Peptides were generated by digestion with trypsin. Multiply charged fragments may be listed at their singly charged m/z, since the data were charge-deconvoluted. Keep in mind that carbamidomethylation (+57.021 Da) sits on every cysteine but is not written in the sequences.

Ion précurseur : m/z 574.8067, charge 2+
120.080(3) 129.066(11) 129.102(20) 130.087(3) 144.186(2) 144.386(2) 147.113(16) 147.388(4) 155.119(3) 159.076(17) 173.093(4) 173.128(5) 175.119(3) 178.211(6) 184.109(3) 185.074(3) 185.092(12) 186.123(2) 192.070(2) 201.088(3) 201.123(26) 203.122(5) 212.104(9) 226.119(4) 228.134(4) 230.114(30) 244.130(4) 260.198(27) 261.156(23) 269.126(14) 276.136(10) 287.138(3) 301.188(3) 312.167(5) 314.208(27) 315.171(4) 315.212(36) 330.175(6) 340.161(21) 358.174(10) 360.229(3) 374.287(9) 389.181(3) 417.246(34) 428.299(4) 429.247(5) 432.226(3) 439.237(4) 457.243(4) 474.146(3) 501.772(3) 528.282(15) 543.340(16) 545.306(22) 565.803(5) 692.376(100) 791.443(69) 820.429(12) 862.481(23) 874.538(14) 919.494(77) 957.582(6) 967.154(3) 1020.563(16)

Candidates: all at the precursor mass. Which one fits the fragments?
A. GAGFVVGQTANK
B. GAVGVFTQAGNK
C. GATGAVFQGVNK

Answer: C

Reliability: 99%
Peak labels:
692.38: y6+
919.49: y9+
791.44: y7+
417.25: y4+
230.11: b3+
862.48: y8+
261.16: y2+
545.31: y5+
340.16: b5-H2O+
129.10: y1-H2O+
159.08: int(TG)
1020.56: y10+
147.11: y1+
528.28: y5-NH3+
269.13: b4-H2O+
129.07: b2+
276.14: int(FQ)
358.17: b5+
212.10: b3-H2O+
429.25: a6+
565.80: precursor-H2O++
228.13: int(GAV)
244.13: y2-NH3+
173.09: int(AT)
457.24: b6+
439.24: b6-H2O+
432.23: int(VFQG)
130.09: y1-NH3+
287.14: b4+
501.77: y10-H2O++
360.23: y3+
120.08: imm. F